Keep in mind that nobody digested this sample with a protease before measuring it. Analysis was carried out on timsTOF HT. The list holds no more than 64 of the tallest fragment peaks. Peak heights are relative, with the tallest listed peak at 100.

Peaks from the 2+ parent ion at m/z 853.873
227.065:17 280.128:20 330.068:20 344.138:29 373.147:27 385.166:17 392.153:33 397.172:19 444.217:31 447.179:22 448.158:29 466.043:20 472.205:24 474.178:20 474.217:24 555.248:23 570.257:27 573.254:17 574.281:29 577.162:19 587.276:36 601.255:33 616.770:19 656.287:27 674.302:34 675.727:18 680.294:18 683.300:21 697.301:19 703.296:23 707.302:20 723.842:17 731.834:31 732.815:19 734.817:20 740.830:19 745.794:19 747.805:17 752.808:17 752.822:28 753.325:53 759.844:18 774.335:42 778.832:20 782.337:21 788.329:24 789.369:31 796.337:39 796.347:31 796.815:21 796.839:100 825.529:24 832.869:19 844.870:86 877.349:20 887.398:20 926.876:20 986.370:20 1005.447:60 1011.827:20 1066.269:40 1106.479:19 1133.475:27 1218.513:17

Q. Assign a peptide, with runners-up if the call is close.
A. EDVQETDTSQKDQSP
Confidence: near certain

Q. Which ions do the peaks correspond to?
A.
227.07 b2-H2O+
472.21 b4+
474.18 internal QETD
574.28 y5+
731.83 y13++
752.82 b13++
789.37 y7+
796.34 b14++
844.87 p-H2O++
1005.45 y9+
1106.48 y10+
1218.51 y11-NH3+

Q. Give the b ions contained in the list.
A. b4, b13 and b14.